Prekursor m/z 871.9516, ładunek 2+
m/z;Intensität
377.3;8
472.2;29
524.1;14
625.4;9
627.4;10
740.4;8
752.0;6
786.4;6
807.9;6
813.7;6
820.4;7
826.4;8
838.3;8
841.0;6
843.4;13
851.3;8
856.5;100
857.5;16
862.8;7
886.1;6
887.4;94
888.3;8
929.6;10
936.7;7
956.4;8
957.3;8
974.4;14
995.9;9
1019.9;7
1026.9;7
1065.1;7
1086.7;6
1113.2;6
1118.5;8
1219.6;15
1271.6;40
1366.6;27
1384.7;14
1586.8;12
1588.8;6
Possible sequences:
#1 (+229.16)-FFTFDSPAELPSR (prob. 99%)
Mods: a TMT 6/10/11-plex tag on the N-terminus
Calculated mass: 1741.8878 Da
Bonds covered: 7 of 12
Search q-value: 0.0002
Source protein: Torsin-4A (TOR4A, Q9NXH8)
Species: Homo sapiens
Measured neutral mass: 1741.889 Da
Order taken from the database: F4-D5, P7-E9, P11-R13
Annotated peaks:
y8	856.5
b5	887.4
b9	1271.6
y4	472.2
y12	1366.6
y8 M+1	857.5
y11	1219.6
b2	524.1
b6	974.4
b10	1384.7
b3	625.4
b5 M+1	888.3
y8-H2O	838.3
b6-H2O	956.4
b1	377.3
y10	1118.5

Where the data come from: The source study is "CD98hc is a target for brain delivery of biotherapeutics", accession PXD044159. The sample analysed here came from Homo sapiens. Digest: trypsin. These are CID spectra acquired on Orbitrap Fusion. The fragment scans are low resolution (about ±0.5 m/z).